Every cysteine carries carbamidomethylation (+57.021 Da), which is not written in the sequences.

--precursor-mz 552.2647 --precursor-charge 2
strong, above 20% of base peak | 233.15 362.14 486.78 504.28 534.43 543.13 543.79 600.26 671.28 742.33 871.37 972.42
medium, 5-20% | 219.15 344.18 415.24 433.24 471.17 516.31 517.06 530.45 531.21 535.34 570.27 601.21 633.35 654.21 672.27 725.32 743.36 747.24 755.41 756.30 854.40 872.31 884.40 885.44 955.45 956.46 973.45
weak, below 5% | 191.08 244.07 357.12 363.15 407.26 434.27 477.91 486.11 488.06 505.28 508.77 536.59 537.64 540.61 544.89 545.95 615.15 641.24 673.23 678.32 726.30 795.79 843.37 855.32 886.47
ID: NELNEAAETL
Confidence in the match: 99%
Modified residues: none
Molecular formula: C45H74N12O20
Calculated mass: 1102.5142 Da
Error: +0.6 ppm
Bond coverage: 8 of 9
Protein: Phosphoheptose isomerase (gmhA, P63225)
Taxon: Escherichia coli
Neutral mass: 1102.515 Da
Order taken from the database: N1-E2
Fragment matches: p-H2O++ = 543.13; b8 = 871.37; b7 = 742.33; y3 = 362.14; b5 = 600.26; y5 = 504.28; b6 = 671.28; y2 = 233.15; b9 = 972.42; y4 = 433.24; b8 isotope = 872.31; b7-NH3 = 725.32; b7 isotope = 743.36; y3-H2O = 344.18; b8-NH3 = 854.40; b5 isotope = 601.21; b6 isotope = 672.27; y4-H2O = 415.24; b9-NH3 = 955.45; b4 = 471.17; b9 isotope = 973.45; y6 = 633.35; b6-NH3 = 654.21; b3 = 357.12; y5 isotope = 505.28; y3 isotope = 363.15; b7-NH3 isotope = 726.30; b8-NH3 isotope = 855.32; b2 = 244.07; y4 isotope = 434.27

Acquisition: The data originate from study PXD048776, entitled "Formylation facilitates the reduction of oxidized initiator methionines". Sample: Escherichia coli. Sample conditions: method: C18 nanoLC, Orbitrap Fusion Lumos, positive mode, DDA CID. The peptides result from digestion with trypsin. The fragmentation method was CID. Fragments were measured at unit resolution, so match them within 0.5 m/z.